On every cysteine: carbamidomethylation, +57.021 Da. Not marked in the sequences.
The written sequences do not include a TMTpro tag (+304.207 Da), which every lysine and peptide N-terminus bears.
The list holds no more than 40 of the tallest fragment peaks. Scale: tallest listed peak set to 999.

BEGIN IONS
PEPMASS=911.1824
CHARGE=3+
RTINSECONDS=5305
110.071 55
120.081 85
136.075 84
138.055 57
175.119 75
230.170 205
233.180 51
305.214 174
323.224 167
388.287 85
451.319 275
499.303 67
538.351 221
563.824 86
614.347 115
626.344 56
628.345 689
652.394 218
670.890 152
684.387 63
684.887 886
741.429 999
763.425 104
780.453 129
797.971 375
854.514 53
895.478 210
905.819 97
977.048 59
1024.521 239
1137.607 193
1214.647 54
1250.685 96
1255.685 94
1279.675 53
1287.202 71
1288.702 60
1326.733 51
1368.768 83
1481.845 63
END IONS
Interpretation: KMEEEILLLEDQNSK - 0.99
Modifications: only the fixed ones
Precursor error: -1.5 ppm
Share of listed intensity explained: 76%
Bonds covered: 12 of 14
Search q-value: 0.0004
Protein: Myosin-10 (MYH10, P35580)
Residues: 982-996
Organism: Homo sapiens
Observed mass: 2730.525 Da
Order not shown by the fragments: K1-E3
Fragment matches:
cleaved tag: 305.214
y1: 451.319
b3²⁺: 499.303
y2: 538.351
b4²⁺: 563.824
b5²⁺: 628.345
y3: 652.394
b6²⁺: 684.887
b7²⁺: 741.429
y4-NH3: 763.425
y4: 780.453
b8²⁺: 797.971
b9²⁺: 854.514
y5: 895.478
y6: 1024.521
y7: 1137.607
y8: 1250.685
b5: 1255.685
b6: 1368.768
b7: 1481.845

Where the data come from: The sample analysed here came from Homo sapiens. Proteins were digested with trypsin. The measurements used Orbitrap Exploris 480 as the mass spectrometer and HCD for fragmentation.